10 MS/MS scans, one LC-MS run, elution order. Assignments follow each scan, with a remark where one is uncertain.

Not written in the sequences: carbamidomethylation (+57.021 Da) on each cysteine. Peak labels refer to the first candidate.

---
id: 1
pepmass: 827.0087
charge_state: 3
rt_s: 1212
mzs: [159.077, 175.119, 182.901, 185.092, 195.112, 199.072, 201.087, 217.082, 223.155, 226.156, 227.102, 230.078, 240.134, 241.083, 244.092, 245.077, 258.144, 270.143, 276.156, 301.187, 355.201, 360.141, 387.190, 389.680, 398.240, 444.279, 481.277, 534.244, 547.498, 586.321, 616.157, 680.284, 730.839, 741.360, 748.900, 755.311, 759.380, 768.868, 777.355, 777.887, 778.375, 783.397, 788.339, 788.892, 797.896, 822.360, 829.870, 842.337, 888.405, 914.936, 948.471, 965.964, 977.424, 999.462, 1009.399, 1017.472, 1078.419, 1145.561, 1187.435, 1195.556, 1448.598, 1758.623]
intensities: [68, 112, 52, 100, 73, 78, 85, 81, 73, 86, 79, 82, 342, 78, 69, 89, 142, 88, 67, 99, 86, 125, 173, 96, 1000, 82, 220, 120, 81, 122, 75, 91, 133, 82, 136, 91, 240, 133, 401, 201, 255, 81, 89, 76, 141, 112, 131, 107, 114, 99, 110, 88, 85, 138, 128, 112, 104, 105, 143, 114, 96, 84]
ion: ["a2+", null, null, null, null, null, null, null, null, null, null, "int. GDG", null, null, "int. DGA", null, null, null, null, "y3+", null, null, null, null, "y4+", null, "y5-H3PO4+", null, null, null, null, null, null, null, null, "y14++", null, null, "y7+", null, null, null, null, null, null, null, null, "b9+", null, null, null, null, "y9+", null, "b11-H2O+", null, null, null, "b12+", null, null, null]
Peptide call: EGDGASHTSQGCVESAEPTT(+79.97)PPGK (prob. 85%)
PTMs: phosphorylation on T20; Order not fixed by the main ion series: E1-S9, G11-C12, V13-S15, A16-E17, P18-T20, P22-K24

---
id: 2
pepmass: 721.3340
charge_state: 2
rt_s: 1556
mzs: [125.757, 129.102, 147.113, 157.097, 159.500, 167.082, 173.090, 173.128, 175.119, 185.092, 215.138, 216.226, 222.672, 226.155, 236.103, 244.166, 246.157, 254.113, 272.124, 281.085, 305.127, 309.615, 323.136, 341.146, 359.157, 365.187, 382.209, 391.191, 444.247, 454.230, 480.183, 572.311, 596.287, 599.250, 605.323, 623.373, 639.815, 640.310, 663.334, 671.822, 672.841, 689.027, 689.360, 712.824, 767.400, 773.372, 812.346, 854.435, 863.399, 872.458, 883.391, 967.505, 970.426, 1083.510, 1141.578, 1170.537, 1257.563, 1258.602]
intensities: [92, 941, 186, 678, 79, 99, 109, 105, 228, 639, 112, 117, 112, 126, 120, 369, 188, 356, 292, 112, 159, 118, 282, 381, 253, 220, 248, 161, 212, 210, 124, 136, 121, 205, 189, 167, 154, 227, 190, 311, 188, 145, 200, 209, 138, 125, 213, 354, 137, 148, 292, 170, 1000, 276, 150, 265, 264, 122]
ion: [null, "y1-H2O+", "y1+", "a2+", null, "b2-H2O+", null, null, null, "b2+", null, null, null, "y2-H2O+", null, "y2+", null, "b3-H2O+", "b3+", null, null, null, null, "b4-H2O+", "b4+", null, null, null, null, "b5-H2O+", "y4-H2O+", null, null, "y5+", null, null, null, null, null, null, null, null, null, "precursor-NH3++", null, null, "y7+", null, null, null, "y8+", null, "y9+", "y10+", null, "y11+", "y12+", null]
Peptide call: SPSSLSANVTSS(+79.97)PK (prob. 80%) or SPSSLSANVTS(+79.97)SPK (prob. 10%) or SPSSLSANVT(+79.97)SSPK (prob. 5%)

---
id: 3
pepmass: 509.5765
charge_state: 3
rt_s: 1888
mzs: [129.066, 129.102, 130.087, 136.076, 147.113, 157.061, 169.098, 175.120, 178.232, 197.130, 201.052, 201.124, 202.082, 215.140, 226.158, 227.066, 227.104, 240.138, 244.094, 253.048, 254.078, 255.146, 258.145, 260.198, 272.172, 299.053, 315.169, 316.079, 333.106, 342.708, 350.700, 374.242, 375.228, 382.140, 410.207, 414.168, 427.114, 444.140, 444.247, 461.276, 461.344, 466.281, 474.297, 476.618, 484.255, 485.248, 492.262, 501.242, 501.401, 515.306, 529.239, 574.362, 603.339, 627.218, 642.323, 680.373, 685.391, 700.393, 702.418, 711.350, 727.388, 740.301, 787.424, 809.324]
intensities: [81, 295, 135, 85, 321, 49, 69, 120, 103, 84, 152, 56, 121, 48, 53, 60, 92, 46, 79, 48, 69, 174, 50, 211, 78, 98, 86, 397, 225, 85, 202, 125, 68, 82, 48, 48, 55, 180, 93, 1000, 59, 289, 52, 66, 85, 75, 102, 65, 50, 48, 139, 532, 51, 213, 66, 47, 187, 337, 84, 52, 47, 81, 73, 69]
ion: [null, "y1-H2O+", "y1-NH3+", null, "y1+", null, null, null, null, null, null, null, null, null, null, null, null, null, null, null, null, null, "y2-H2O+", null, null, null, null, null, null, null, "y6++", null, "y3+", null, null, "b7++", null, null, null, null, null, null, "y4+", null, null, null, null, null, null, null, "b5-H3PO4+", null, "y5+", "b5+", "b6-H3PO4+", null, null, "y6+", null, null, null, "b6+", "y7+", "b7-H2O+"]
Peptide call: RSS(+79.97)SELSPEVVEK (prob. 40%) or RS(+79.97)SSELSPEVVEK (prob. 30%) or RSSS(+79.97)ELSPEVVEK (prob. 25%)

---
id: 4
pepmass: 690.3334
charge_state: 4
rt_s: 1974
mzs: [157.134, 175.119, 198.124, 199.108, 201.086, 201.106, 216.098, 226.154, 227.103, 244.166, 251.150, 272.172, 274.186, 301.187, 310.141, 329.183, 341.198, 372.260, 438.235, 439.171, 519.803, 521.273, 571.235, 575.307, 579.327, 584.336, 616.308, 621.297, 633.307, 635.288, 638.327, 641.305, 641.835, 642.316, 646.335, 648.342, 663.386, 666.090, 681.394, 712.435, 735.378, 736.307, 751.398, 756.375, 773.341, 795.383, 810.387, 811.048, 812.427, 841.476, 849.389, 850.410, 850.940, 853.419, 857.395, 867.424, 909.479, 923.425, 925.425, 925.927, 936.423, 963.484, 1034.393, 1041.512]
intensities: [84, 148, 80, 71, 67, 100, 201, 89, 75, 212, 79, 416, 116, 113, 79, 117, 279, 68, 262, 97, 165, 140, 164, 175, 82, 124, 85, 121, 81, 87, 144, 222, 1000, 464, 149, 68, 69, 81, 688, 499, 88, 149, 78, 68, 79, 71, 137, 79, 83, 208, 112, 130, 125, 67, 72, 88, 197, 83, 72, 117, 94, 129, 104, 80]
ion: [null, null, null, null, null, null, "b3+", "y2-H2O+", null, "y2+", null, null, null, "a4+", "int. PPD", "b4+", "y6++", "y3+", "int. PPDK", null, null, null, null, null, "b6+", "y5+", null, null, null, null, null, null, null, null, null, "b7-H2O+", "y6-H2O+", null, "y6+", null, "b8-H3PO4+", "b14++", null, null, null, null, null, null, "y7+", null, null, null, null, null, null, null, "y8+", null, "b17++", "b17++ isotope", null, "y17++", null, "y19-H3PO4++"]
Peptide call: SGAILHSS(+79.97)PESTSHQLHPMPPDKPK (prob. 65%) or SGAILHS(+79.97)SPESTSHQLHPMPPDKPK (prob. 20%)

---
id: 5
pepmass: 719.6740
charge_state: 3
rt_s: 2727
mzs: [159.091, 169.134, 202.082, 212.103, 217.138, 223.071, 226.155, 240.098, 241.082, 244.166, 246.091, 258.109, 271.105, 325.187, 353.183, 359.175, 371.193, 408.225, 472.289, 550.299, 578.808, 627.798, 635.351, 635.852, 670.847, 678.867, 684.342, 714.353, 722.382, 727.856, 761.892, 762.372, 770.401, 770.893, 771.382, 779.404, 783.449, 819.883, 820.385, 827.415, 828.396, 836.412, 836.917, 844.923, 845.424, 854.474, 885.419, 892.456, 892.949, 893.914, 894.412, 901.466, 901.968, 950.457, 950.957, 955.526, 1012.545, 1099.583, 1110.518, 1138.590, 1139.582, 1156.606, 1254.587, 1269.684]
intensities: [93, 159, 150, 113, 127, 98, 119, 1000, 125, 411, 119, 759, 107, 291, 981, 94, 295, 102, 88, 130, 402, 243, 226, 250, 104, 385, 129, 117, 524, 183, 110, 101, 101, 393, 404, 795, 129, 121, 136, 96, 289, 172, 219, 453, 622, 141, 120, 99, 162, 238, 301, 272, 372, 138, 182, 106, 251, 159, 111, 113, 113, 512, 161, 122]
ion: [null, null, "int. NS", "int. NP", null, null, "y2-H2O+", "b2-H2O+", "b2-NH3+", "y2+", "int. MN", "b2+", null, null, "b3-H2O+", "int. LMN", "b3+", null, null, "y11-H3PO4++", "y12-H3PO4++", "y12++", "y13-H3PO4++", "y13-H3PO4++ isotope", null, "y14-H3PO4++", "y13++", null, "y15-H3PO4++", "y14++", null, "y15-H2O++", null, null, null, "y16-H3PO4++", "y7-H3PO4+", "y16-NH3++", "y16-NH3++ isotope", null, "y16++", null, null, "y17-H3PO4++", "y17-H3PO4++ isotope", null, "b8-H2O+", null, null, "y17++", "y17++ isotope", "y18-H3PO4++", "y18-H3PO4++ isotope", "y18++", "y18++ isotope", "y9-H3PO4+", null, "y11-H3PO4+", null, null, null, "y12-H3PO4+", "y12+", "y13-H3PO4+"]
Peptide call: EQLMNSSLGSGTASLRS(+79.97)NPK (prob. 55%) or EQLMNSSLGSGTAS(+79.97)LRSNPK (prob. 45%)

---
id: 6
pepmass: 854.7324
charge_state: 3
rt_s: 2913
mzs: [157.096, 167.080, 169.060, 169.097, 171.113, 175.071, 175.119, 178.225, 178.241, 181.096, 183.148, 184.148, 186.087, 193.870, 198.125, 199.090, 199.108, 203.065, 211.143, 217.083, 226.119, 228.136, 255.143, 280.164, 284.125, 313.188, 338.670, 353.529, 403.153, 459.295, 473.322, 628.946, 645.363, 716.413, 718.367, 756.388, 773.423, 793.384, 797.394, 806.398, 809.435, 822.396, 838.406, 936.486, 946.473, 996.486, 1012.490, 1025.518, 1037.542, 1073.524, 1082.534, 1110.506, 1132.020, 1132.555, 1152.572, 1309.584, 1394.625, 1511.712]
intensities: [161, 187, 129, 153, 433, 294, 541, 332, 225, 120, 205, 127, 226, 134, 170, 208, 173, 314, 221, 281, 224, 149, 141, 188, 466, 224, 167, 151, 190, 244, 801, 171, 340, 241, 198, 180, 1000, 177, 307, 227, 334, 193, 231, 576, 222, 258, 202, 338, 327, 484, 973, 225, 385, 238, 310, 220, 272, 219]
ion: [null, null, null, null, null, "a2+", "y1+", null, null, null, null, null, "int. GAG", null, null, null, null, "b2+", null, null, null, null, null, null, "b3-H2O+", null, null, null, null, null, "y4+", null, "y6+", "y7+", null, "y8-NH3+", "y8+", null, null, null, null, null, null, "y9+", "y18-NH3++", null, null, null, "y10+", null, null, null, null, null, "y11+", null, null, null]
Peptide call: DSVNGT(+79.97)LARSSLEDTYGAGDGLKR (prob. 25%) or DSVNGTLARSS(+79.97)LEDTYGAGDGLKR (prob. 25%) or DSVNGTLARS(+79.97)SLEDTYGAGDGLKR (prob. 25%) or DS(+79.97)VNGTLARSSLEDTYGAGDGLKR (prob. 10%)

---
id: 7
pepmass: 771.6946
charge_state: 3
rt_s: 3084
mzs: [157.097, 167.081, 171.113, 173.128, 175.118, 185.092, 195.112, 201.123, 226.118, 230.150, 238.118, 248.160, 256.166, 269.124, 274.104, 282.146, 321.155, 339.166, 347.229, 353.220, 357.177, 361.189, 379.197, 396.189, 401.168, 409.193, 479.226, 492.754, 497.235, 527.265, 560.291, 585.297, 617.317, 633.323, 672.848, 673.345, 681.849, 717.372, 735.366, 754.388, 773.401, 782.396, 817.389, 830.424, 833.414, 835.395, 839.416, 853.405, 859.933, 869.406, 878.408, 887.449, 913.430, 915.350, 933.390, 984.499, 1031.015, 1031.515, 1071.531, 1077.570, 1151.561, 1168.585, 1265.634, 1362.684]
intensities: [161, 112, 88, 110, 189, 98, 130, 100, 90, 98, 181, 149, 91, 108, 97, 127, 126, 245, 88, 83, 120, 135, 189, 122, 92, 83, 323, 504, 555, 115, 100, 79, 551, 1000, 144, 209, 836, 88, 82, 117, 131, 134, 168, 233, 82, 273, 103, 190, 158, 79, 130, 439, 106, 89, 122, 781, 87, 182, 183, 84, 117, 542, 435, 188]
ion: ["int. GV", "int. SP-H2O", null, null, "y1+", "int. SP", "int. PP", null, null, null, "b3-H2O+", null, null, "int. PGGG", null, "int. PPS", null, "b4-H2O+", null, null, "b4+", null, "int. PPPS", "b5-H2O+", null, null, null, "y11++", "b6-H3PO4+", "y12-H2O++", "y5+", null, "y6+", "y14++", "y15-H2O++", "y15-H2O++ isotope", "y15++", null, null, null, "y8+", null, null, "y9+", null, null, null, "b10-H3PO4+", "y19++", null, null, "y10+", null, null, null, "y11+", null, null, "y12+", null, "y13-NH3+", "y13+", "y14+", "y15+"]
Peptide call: ASPTGT(+79.97)PGTTPPPSPGGGVGGAAWR (prob. 65%) or AS(+79.97)PTGTPGTTPPPSPGGGVGGAAWR (prob. 25%)

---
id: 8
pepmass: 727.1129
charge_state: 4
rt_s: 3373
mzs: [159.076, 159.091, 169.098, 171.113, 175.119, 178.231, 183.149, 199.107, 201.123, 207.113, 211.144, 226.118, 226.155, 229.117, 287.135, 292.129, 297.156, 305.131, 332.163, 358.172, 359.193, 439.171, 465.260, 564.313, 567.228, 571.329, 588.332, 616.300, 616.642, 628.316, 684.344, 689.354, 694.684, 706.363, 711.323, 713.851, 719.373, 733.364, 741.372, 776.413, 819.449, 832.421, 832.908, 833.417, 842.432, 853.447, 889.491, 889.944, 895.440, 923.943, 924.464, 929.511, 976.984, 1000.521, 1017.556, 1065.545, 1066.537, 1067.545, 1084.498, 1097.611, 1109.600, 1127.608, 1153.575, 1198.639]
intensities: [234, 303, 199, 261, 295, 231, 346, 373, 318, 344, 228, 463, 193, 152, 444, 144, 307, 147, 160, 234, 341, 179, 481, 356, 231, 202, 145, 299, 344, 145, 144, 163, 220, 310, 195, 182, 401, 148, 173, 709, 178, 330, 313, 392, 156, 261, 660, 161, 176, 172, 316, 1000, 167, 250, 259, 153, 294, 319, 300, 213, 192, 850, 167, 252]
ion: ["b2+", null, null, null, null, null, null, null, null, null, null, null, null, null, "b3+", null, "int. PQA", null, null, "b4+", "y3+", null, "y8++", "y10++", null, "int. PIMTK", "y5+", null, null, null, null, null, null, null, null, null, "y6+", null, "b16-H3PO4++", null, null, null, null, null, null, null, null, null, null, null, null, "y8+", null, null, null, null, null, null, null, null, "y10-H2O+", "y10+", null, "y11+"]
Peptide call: TGQAGSLSGSPKPFS(+79.97)PQAPTPIMTKPDK (prob. 35%) or TGQAGSLSGS(+79.97)PKPFSPQAPTPIMTKPDK (prob. 30%) or TGQAGSLS(+79.97)GSPKPFSPQAPTPIMTKPDK (prob. 15%) or TGQAGS(+79.97)LSGSPKPFSPQAPTPIMTKPDK (prob. 10%)

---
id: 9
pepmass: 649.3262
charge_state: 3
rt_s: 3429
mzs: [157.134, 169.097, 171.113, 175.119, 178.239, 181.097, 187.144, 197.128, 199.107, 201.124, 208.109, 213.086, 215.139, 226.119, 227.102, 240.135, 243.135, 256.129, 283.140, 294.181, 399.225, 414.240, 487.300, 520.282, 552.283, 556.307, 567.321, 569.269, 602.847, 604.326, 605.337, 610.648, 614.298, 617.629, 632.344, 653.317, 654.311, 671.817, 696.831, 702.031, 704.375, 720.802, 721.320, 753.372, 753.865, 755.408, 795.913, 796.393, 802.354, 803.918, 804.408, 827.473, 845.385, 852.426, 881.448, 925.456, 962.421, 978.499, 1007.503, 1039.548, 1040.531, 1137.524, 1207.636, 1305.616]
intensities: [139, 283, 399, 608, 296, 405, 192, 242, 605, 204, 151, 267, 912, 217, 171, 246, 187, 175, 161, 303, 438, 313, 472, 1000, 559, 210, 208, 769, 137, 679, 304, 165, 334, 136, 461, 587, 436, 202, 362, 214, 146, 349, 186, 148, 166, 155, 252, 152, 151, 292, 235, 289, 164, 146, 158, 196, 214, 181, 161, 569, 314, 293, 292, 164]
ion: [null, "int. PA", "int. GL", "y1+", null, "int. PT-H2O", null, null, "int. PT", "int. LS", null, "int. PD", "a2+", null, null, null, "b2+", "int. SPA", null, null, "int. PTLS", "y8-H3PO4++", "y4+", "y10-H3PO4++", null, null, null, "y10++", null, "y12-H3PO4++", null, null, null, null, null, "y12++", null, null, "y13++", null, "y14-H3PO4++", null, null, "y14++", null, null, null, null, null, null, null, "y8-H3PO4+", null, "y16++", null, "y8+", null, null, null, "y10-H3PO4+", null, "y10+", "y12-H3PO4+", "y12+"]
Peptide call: ELPTLSPAPDTGLS(+79.97)PSKR (prob. 80%) or ELPTLSPAPDT(+79.97)GLSPSKR (prob. 10%)

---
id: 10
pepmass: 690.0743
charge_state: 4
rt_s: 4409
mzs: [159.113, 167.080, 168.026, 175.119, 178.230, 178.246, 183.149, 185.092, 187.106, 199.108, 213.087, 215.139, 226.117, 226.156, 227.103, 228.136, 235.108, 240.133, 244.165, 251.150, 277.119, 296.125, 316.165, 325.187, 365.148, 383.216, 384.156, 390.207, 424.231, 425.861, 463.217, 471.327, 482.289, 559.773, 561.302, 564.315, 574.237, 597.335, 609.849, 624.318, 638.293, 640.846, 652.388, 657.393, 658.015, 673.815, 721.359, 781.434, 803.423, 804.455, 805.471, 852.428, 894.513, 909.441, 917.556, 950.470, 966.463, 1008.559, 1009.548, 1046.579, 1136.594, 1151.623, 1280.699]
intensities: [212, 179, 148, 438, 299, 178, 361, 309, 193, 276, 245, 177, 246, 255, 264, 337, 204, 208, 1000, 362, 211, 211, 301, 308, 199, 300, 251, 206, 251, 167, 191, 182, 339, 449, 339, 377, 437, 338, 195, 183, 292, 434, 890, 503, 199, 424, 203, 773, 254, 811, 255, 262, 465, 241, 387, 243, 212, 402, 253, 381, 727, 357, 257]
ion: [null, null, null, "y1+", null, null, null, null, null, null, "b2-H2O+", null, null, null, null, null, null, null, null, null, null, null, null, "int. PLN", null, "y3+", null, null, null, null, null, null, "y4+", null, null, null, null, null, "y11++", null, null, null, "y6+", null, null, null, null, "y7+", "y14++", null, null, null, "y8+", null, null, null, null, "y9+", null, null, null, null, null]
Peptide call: ETTSDPSRT(+79.97)PEEEPLNLEGLVAHR (prob. 30%) or ETTS(+79.97)DPSRTPEEEPLNLEGLVAHR (prob. 20%) or ETTSDPS(+79.97)RTPEEEPLNLEGLVAHR (prob. 15%) or ET(+79.97)TSDPSRTPEEEPLNLEGLVAHR (prob. 10%)

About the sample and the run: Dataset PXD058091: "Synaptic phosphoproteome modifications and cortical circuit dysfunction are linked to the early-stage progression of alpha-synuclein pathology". Sample origin: Mus musculus. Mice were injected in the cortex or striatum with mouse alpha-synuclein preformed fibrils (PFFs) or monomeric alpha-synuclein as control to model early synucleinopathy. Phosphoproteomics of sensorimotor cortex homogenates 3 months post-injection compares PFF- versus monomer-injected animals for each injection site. Proteins were subjected to digestion with trypsin. Mass spectrometer Orbitrap Fusion Lumos, fragmentation HCD.